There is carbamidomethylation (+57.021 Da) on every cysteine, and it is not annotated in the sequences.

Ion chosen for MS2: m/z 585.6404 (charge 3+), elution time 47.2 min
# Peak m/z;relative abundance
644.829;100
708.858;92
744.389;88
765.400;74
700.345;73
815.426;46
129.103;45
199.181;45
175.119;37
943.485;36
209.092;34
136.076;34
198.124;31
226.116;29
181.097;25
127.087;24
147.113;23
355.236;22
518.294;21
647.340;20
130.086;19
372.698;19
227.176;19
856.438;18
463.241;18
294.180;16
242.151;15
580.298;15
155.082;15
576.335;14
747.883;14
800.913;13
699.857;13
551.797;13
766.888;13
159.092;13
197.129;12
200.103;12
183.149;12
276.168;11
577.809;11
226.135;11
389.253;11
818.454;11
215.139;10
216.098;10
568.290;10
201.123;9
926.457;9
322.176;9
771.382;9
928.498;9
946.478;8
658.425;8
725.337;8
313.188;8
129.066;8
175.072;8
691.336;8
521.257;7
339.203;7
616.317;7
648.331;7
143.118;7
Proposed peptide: [Delta:H(2)C(2)]-QALQGEREGLEETLR
Probability: 85%
Could also be: -
Modifications: an acetaldehyde adduct on the N-terminus
Intensity explained: 48%
Bonds covered: 11 of 14
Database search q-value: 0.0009
Marked peaks: y11(2+) = 644.829 | y12(2+) = 708.858 | y13(2+) = 765.400 | y12-NH3(2+) = 700.345 | y1 = 175.119 | b2-NH3 = 209.092 | a2 = 198.124 | b2 = 226.116 | a1 = 127.087 | y4 = 518.294 | y5 = 647.340 | internal LQ = 242.151 | b1 = 155.082 | y14(2+) = 800.913 | y12-H2O(2+) = 699.857 | y9(2+) = 551.797 | internal TL-H2O = 197.129 | y3 = 389.253 | internal TL = 215.139 | b3-NH3 = 322.176 | y8 = 946.478 | internal ALQ = 313.188 | b3 = 339.203 | y10(2+) = 616.317

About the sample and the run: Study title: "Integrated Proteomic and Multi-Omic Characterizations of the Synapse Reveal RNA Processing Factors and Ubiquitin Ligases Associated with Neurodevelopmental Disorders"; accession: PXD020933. Species in the dataset: Homo sapiens and Mus musculus. The study maps the composition of the excitatory synapse by proteomics of postsynaptic density (PSD) preparations from human iPSC-derived induced neurons and third-trimester fetal human cortex. It also maps the interactors of the neurodevelopmental disorder proteins CUL3 and DDX3X by immunoprecipitation from adult mouse cortex, with IgG as control. Protease for the digest: trypsin. Acquired on Q Exactive with HCD.